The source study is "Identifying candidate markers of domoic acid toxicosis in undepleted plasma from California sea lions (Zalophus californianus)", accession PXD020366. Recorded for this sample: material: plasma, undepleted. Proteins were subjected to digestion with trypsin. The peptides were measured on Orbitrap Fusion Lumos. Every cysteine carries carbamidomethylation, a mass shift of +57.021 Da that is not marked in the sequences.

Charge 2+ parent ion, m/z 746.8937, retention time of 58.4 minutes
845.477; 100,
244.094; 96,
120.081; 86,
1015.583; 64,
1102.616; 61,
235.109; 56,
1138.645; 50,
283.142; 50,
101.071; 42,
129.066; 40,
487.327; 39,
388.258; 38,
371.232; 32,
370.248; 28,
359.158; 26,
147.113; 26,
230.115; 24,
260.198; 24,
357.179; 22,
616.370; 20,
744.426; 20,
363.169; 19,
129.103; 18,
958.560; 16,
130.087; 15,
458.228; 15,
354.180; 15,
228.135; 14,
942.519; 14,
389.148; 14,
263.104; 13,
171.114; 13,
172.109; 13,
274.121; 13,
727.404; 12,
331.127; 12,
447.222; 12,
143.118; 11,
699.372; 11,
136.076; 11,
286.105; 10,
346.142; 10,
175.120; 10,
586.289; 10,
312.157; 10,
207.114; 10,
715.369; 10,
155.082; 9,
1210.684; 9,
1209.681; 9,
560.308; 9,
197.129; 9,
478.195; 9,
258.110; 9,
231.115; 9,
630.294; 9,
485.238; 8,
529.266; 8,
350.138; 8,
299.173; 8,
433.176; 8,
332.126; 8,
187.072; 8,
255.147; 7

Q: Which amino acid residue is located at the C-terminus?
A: Residue: lysine (K).

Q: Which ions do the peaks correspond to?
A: y1 +K (147.113), y2 +L (260.198), y3 +Q (388.258), y4 +V (487.327), y5 +E (616.370), y6 +Q (744.426), y7 +T (845.477), y8 +I (958.560), y9 +G (1015.583), y10 +S (1102.616), b2 +GA (129.066), b3 +D (244.094), b5 +FS (478.195), y1-H2O (129.103), y1-NH3 (130.087), y3-H2O (370.248), y3-NH3 (371.232), y6-NH3 (727.404), b7-H2O (630.294), a2 (101.071), int(GI-CO) (143.118), int(GI) (171.114), int(AD) (187.072), int(FS-CO) (207.114), int(VQ) (228.135), int(TQ) (230.115), int(FS) (235.109), int(QE) (258.110), int(DF) (263.104), int(DFS-H2O) (332.126), int(DFS) (350.138), int(QEV) (357.179), int(TQE) (359.158), int(TQEV) (458.228), int(QEVQ) (485.238), immonium F (120.081)

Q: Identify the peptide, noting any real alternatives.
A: GADFSGITQEVQLK
Probability: 90%

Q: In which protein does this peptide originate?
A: Corticosteroid-binding globulin (LOC113909702, A0A6J2B4Q0), residues 328 to 341.

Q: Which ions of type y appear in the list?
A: y1, y2, y3, y4, y5, y6, y7, y8, y9 and y10.

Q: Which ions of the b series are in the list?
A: b2, b3 and b5.

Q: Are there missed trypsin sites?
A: Missed cleavages: none.